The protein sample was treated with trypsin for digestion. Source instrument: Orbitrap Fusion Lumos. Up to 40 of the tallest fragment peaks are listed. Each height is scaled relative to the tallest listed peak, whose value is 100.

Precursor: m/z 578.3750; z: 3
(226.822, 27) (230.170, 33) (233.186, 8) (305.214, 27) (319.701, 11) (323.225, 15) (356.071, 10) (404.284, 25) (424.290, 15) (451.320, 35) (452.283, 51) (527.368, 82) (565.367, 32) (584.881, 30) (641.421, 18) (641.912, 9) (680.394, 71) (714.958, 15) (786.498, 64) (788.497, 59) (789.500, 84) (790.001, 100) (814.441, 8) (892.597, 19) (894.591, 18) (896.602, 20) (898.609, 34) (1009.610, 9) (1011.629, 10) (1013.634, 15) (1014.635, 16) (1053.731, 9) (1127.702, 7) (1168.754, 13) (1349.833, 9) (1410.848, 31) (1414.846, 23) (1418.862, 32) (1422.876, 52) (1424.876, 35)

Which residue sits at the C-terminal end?
The residue is lysine (K).

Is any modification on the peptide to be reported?
Yes. Modification(s): a TMTpro tag on the N-terminus, deamidation on N3, a TMTpro tag on K6 and a TMTpro tag on K7.

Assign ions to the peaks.
intact tag 305.214
a1 424.290
y1 451.320
b1 452.283
y4^2 527.368
b2 565.367
y5^2 584.881
y6^2 641.421
b3 680.394
y4 1053.731
y5 1168.754

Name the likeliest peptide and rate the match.
[+304.2071]-FIN[+0.9840]GLK[+304.2071]K[+304.2071]
Certainty: 0.95
Alternatives: none close

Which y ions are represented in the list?
y1, y4, y5 and y6.

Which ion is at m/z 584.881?
m/z 584.881 is assigned as y5^2, that is, the last 5 residues (NGLKK), charge 2+.

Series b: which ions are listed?
b1, b2 and b3.